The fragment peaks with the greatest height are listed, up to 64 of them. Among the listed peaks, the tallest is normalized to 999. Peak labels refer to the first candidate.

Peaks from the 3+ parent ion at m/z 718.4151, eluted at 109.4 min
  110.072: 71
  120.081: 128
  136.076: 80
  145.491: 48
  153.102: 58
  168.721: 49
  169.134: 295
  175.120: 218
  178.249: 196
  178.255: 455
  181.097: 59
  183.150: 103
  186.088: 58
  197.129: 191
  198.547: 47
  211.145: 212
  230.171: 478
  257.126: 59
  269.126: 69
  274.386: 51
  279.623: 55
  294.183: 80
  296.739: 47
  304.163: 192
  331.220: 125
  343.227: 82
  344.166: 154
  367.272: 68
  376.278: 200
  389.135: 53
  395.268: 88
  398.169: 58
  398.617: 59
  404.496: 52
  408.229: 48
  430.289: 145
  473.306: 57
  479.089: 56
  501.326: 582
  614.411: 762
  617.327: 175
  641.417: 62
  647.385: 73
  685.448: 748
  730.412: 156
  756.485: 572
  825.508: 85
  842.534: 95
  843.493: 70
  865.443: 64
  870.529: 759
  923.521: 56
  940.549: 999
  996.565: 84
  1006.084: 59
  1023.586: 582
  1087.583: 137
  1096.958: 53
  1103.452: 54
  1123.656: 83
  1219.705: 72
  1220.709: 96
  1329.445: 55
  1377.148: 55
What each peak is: [(175.120, "y1+"), (304.163, "y2+"), (617.327, "y5+"), (730.412, "y6+"), (843.493, "y7+"), (940.549, "y8+"), (1087.583, "y9+"), (331.220, "b1+"), (430.289, "b2+"), (501.326, "b3+"), (614.411, "b4+"), (685.448, "b5+"), (756.485, "b6+"), (870.529, "b7+"), (923.521, "y8-NH3+"), (1023.586, "y9-CH4SO+"), (1219.705, "y11-CH4SO+"), (842.534, "a7+"), (169.134, "int(PV-CO)"), (183.150, "int(PL-CO)"), (186.088, "int(AN)"), (197.129, "int(PV)"), (211.145, "int(PL)"), (257.126, "int(AAN)"), (344.166, "int(PVM(+15.99))"), (395.268, "int(PLIA)"), (230.171, "intact tag"), (1220.709, "y11-CH4SO+ isotope")]
Peptide matches:
1) (+229.16)-TVAIAANPVM(+15.99)PLIAIEER 50%
2) (+229.16)-TVAIAANPVM(+15.99)PLLAIEER 50%

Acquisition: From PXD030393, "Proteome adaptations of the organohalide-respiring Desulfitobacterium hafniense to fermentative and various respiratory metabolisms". This sample is of Desulfitobacterium hafniense DCB-2 origin. Sample details: strain: DCB-2; material: cells; extract: OFF-Gel peptide fraction; fraction: 02. For digestion, trypsin was used. The mass spectrometer used was Orbitrap Fusion Lumos, with HCD as the fragmentation method.